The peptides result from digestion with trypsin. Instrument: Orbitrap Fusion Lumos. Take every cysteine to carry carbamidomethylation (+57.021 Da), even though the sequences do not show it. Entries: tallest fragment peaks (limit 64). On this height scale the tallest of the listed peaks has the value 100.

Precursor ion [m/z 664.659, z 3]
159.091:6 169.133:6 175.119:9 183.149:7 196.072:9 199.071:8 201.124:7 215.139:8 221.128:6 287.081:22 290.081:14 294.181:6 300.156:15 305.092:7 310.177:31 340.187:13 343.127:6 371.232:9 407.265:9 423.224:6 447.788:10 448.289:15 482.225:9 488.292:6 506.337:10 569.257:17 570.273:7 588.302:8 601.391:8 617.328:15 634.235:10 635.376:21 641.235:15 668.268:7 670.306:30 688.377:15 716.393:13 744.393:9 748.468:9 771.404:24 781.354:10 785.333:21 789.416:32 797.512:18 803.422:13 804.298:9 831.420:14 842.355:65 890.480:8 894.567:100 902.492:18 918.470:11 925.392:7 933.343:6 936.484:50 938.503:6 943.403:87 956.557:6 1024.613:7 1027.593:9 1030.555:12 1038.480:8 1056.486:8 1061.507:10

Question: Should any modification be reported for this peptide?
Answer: No modifications to list.

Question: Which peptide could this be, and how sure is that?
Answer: YGKPLETFITGDTSGDYK (prob. 99%)

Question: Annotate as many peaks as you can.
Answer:
| m/z | ion |
|---|---|
| 310.177 | y2 +YK |
| 482.225 | y4 +GD |
| 569.257 | y5 +S |
| 670.306 | y6 +T |
| 785.333 | y7 +D |
| 842.355 | y8 +G |
| 943.403 | y9 +T |
| 1056.486 | y10 +I |
| 789.416 | b7 |
| 936.484 | b8 +F |
| 925.392 | y9-18 |
| 1038.480 | y10-18 |
| 771.404 | b7-18 |
| 918.470 | b8-18 |
| 215.139 | internal-IT |
| 340.187 | internal-PLE |
| 588.302 | internal-PLETF |